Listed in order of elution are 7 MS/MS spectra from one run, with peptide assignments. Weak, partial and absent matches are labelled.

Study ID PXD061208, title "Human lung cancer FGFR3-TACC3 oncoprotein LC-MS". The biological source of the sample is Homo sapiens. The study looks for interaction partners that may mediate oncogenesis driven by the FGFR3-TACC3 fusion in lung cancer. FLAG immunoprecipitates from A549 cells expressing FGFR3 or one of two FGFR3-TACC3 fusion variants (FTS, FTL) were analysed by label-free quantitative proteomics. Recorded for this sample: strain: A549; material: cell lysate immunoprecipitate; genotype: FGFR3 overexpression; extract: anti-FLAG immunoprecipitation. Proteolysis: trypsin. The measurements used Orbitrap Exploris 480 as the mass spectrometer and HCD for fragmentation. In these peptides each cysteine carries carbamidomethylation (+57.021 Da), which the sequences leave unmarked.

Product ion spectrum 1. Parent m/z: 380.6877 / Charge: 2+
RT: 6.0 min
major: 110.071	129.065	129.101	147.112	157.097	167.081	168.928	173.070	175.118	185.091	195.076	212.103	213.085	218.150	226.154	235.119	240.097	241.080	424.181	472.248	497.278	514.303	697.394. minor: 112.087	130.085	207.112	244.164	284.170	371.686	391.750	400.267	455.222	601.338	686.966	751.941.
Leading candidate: unknown

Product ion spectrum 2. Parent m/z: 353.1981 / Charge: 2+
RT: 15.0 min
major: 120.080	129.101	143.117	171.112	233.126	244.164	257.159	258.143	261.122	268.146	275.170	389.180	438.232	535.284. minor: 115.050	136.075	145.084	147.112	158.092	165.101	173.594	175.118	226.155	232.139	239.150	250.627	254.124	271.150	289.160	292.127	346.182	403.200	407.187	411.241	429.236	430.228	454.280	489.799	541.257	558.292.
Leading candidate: no reliable match

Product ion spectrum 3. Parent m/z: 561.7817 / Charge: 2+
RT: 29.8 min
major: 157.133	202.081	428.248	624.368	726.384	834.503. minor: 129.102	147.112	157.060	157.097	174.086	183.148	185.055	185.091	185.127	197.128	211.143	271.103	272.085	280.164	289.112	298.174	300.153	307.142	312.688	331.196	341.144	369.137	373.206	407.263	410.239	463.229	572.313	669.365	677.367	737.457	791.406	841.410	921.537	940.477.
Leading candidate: unidentified
Some peaks fit a peptide that may have been co-isolated: SNSPLPVPPSK [z=2] - 147.112 [y1+] | 202.081 [b2+] | 289.112 [b3+] | 331.196 [y3+] | 428.248 [y4+] | 624.368 [y6+] | 737.457 [y7+] | 834.503 [y8+] | 921.537 [y9+]

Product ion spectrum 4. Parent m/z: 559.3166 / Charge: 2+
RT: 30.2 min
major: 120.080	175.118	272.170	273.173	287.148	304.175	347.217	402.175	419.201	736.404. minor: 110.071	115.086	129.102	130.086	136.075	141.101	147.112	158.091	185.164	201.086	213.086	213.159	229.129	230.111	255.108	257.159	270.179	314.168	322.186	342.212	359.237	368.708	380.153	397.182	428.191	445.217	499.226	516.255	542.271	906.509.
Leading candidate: not identified

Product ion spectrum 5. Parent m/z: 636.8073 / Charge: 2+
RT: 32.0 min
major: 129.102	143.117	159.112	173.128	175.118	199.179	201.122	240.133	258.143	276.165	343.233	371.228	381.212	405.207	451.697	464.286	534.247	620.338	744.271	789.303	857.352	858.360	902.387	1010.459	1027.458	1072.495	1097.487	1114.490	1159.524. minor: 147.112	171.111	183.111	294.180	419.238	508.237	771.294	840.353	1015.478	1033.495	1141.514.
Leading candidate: no peptide assigned

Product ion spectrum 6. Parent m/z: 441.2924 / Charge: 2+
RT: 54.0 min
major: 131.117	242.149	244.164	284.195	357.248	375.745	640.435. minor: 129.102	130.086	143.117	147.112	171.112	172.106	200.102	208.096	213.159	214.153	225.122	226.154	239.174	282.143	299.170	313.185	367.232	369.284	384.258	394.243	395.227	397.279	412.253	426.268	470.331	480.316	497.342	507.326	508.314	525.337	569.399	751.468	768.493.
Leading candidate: no confident match

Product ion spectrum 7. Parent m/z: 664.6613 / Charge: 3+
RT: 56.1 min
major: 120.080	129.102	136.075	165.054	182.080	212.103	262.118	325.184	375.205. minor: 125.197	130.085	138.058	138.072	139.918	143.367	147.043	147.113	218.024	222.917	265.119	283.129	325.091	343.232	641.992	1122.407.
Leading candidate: not identified